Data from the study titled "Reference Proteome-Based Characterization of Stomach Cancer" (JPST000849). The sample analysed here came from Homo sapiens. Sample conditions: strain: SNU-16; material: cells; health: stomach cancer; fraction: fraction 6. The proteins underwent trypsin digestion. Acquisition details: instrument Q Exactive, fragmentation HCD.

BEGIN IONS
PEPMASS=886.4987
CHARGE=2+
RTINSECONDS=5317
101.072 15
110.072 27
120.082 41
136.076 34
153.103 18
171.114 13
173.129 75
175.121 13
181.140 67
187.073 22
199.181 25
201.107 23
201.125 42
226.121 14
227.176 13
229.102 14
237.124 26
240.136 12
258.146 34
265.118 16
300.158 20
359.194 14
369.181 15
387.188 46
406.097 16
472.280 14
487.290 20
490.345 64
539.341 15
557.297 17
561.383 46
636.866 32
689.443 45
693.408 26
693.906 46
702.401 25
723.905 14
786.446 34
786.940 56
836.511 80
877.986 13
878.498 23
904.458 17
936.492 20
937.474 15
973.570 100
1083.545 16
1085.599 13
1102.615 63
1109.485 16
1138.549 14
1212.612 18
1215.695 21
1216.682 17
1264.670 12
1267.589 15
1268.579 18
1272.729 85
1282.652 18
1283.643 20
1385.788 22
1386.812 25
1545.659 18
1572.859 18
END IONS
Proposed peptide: SLGELGLEHFQAPLVR[Label:13C(6)]
Conf.: 99%
Not ruled out: nothing close
Modified residues: a heavy SILAC label on R16
Formula: C74[13C]6H128N22O23
Precursor error: +5.9 ppm
Explained intensity: 65%
Bond coverage: 12 of 15
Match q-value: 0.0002
From protein: Opioid growth factor receptor (OGFR, Q9NZT2)
Observed mass: 1770.983 Da
Peak identities: 101.072: Q immonium | 110.072: H immonium | 120.082: F immonium | 171.114: LG internal | 173.129: a2 | 181.140: y1 | 187.073: GE internal | 201.125: b2 | 240.136: b3-H2O | 258.146: b3 | 300.158: LGE internal | 359.194: a4 | 369.181: b4-H2O | 387.188: b4 | 487.290: y8(2+) | 490.345: y4 | 557.297: b6 | 561.383: y5 | 636.866: y11(2+) | 689.443: y6 | 693.408: y12(2+) | 786.446: y14(2+) | 836.511: y7 | 877.986: parent-NH3(2+) | 936.492: b9 | 973.570: y8 | 1083.545: b10 | 1085.599: y9-NH3 | 1102.615: y9 | 1215.695: y10 | 1272.729: y11 | 1282.652: b12 | 1385.788: y12